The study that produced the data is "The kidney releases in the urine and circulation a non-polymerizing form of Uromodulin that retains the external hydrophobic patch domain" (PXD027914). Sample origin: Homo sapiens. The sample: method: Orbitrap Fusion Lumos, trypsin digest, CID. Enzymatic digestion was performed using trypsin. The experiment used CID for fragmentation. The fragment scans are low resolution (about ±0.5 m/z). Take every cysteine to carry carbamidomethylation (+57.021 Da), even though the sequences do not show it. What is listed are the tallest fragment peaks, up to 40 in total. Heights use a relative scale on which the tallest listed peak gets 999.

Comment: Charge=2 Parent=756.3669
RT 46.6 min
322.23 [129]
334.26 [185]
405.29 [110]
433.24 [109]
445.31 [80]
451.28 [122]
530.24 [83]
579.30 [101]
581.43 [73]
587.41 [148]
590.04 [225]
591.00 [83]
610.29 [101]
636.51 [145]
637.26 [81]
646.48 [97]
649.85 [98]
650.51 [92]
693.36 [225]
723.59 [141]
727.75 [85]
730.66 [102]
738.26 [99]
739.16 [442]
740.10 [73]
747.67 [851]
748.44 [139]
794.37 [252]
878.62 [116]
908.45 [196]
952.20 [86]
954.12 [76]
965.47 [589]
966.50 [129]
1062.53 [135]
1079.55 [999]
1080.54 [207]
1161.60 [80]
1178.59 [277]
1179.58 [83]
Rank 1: YGIVNGNTNQEFR
Conf.: 0.99
PTMs: none
Precursor error: +1.8 ppm
Explained intensity: 72%
Backbone bonds with an ion: 10 of 12
Protein match: Protocadherin Fat 4 (FAT4, Q6V0I7)
Species: Homo sapiens
Observed mass: 1510.719 Da
Fragment assignments: y2 +FR 322.23, y3 +E 451.28, y4 +Q 579.30, y5 +N 693.36, y6 +T 794.37, y7 +N 908.45, y8 +G 965.47, y9 +N 1079.55, y10 +V 1178.59, y10^2+ 590.04, y11^2+ +I 646.48, b3 +YGI 334.26, b4 +V 433.24, y9-NH3 1062.53, y10-NH3 1161.60, b5-NH3 530.24, b6-NH3 587.41, a4 405.29, parent-H2O^2+ 747.67, y8 M+1 966.50, y9 M+1 1080.54, y10 M+1 1179.58